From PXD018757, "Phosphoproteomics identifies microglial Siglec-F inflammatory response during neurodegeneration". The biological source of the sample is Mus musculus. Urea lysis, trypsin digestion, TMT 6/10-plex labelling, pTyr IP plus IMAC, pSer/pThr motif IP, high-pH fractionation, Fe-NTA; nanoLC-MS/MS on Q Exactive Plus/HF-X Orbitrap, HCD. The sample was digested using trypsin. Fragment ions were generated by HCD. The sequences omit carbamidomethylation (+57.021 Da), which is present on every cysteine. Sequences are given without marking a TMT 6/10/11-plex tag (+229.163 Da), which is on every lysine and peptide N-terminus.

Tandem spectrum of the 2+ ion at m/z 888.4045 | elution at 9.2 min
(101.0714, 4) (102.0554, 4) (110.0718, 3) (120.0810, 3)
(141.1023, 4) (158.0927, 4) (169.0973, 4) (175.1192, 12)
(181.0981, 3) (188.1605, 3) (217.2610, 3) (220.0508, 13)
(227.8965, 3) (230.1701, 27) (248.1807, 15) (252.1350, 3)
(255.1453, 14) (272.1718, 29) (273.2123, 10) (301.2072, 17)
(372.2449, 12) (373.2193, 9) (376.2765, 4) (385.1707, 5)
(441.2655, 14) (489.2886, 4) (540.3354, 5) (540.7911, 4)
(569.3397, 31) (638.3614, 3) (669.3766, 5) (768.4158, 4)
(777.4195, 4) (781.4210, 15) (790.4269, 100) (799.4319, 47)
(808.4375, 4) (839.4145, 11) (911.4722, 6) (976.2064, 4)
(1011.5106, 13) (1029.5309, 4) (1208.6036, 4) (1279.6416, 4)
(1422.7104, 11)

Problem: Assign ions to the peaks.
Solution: 175.1192 y(1) +R; 272.1718 y(2) +P; 373.2193 y(3) +T; 569.3397 y(5) +PV; 301.2072 b(1) +A; 372.2449 b(2) +A; 158.0927 y(1)-NH3; 255.1453 y(2)-NH3; 638.3614 y(6)-H3PO4; 911.4722 y(8)-H3PO4; 441.2655 b(3)-H3PO4; 540.3354 b(4)-H3PO4; 669.3766 b(5)-H3PO4; 273.2123 a(1); 839.4145 parent-H3PO4++; 102.0554 imm. E; 230.1701 intact tag

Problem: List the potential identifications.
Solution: AAS(+79.97)VECIS(+79.97)PVTPR
Chance of being right: 99%
Could also be: none close

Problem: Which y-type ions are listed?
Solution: y1, y2, y3 and y5.

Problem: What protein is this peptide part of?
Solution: SHC-transforming protein 3 (Shc3, Q61120), residues 352 to 364.

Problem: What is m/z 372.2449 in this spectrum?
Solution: The peak at m/z 372.2449 is b(2): the first 2 residues (AA), charge 1+.

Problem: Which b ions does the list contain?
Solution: b1 and b2.